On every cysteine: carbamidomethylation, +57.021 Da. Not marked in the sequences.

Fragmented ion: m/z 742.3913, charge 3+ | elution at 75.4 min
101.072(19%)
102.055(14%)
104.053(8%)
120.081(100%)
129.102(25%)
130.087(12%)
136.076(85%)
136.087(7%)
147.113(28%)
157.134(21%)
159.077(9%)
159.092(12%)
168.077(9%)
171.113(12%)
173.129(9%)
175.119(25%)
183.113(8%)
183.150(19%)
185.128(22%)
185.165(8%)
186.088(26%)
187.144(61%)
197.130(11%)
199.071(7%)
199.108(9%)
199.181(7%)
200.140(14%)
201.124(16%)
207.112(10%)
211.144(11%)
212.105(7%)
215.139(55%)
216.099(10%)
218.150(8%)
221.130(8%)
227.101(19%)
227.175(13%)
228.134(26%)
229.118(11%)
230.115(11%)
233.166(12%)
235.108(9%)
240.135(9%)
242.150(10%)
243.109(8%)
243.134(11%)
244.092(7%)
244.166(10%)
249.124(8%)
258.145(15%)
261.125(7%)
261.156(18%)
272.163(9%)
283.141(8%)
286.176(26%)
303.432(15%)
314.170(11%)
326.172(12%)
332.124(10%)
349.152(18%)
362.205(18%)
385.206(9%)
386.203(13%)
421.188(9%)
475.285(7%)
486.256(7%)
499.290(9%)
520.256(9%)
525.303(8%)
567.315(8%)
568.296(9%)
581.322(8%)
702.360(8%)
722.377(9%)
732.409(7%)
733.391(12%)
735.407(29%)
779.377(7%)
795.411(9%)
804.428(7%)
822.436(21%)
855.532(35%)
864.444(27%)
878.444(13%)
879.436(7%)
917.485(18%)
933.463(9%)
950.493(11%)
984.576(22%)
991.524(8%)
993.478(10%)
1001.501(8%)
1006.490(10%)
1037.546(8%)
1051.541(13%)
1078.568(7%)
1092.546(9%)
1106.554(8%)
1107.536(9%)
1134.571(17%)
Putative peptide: TLAIEAVNQSFTQSPYLTNK
Match confidence: 99%
Modified residues: none | Elemental formula: C99H157N25O33 | Calculated mass: 2224.1376 Da | Precursor error: +6.5 ppm | Matched intensity: 40% | Cleavages seen: 10 of 19 | Observed mass: 2224.152 Da | Order not shown by the fragments: T1-L2, I4-F11, P15-Y16
Labelled peaks: 101.072 = imm(Q); 102.055 = imm(E); 120.081 = imm(F); 129.102 = y1-H2O; 130.087 = y1-NH3; 136.076 = imm(Y); 147.113 = y1; 187.144 = a2; 197.130 = b2-H2O; 215.139 = b2; 261.156 = y2; 286.176 = b3; 314.170 = AIE internal; 362.205 = y3; 385.206 = AIEA internal; 475.285 = y4; 581.322 = b6-H2O; 735.407 = y6; 804.428 = y7-H2O; 822.436 = y7; 933.463 = y8-NH3; 950.493 = y8; 1051.541 = y9

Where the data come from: Protease used: trypsin. Fragmentation mode: HCD.